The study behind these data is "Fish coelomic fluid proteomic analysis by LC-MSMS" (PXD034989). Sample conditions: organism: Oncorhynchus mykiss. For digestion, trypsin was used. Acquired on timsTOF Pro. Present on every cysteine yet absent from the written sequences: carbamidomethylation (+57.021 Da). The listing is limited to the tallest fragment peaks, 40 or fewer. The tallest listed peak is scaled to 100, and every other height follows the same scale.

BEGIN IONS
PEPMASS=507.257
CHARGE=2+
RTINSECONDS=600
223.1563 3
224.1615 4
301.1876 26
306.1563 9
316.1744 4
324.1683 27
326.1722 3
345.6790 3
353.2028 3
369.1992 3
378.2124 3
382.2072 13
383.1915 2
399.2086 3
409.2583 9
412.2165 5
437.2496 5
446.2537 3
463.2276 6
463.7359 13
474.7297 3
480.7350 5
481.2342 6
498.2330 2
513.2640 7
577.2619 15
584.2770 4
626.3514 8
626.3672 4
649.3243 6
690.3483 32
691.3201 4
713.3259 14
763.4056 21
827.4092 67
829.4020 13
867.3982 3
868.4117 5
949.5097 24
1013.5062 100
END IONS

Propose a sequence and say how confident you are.
SVHIM[Oxidation]EPGK
Probability: 99%

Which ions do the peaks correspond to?
301.1876 y3, 306.1563 b3-H2O, 324.1683 b3, 345.6790 y6^2, 412.2165 y4-H2O, 437.2496 b4, 463.7359 y8^2, 513.2640 y5-CH4SO, 577.2619 y5, 584.2770 b5, 626.3514 y6-CH4SO, 649.3243 b6-CH4SO, 690.3483 y6, 713.3259 b6, 763.4056 y7-CH4SO, 827.4092 y7, 867.3982 b8, 1013.5062 precursor

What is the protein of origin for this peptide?
Alpha-2-macroglobulin-like (LOC118936592, A0A8C7WD40, Oncorhynchus mykiss), residues 619 to 627; number of other genes with the same peptide: 16.

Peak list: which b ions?
b3, b4, b5, b6 and b8.

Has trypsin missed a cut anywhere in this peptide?
Missed sites: 0.